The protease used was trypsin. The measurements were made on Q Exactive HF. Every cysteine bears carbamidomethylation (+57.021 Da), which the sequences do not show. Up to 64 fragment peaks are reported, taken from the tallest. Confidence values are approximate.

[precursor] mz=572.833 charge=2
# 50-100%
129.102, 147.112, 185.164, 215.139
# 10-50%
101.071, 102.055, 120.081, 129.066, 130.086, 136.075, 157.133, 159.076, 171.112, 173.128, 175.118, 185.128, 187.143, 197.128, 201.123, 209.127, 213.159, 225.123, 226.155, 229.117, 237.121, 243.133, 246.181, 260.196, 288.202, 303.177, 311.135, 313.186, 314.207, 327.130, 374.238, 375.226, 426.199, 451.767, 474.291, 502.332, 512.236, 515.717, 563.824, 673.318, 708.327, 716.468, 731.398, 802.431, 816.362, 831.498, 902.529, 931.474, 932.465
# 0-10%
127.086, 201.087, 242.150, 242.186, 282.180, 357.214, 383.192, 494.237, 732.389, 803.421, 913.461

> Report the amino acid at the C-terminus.
The residue is lysine (K).

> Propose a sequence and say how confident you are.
{"ELAN(+0.98)TIKNIK": 0.99}

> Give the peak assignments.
{"y1-H2O": 129.102, "a2": 215.139, "y1": 147.112, "y1-NH3": 130.086, "y8": 902.529, "y2": 260.196, "precursor-H2O++": 563.824, "b2": 243.133, "y6": 716.468, "a1": 102.055, "y3": 374.238, "y7": 831.498, "y4": 502.332, "b5-H2O": 512.236, "b2-H2O": 225.123, "y8++": 451.767, "y3-NH3": 357.214, "y2-H2O": 242.186}

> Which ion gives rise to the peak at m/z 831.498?
m/z 831.498 = y7; the last 7 residues (NTIKNIK), charge 1+.

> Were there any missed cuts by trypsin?
1 left uncut: after K7.

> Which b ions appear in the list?
b2.

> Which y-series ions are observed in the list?
y1, y2, y3, y4, y6, y7 and y8.